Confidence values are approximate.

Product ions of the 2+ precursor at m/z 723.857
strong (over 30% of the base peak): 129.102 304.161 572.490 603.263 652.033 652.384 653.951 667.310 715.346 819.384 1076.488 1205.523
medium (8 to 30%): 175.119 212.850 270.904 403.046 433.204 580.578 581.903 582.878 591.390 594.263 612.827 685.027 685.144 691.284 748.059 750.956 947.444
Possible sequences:
#1 LKEEQKEEEER [99%]
Mods: none
Monoisotopic mass: 1445.6998 Da
Share of listed intensity explained: 45%
Cleavages seen: 9 of 10
Protein: DDRGK domain-containing protein 1 (Ddrgk1, Q80WW9)
Peak identities:
- y1, 175.119
- y2, 304.161
- y3, 433.204
- y5, 691.284
- y6, 819.384
- y7, 947.444
- y8, 1076.488
- y9, 1205.523
- y9^2+, 603.263
- y10^2+, 667.310
- y9-18^2+, 594.263
- prec-17^2+, 715.346

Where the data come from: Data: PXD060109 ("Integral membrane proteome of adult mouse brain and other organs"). The sample analysed here came from Mus musculus. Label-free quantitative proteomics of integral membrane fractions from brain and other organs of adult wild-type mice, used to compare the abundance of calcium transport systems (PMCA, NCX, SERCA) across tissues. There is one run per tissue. Recorded for this sample: genotype: wild type; material: kidney; extract: integral membrane fraction (carbonate-extracted); time: adult. The proteins underwent trypsin digestion.